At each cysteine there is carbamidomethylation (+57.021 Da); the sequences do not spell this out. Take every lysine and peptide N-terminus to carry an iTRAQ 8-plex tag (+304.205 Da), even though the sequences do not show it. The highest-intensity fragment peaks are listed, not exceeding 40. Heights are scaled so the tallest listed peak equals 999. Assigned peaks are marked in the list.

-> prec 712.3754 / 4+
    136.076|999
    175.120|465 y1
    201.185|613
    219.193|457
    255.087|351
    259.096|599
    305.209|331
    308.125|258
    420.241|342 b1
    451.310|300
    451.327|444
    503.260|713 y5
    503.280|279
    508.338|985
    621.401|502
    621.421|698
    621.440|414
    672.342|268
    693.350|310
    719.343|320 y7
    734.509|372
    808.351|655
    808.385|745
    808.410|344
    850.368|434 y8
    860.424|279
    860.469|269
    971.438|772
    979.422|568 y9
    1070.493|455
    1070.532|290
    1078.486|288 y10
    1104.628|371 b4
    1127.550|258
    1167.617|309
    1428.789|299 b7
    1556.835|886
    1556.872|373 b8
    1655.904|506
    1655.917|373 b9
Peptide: DHDKPVQQVIVEMTDGGVDR 99%
Modified residues: only the fixed ones
Precursor error: -4.5 ppm
Backbone bonds with an ion: 11 of 19
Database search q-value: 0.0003
Neutral mass: 2845.472 Da

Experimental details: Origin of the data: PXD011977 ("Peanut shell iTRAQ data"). This one is from Arachis hypogaea. Proteolytic enzyme: trypsin. The experiment used TripleTOF 5600 as its mass spectrometer.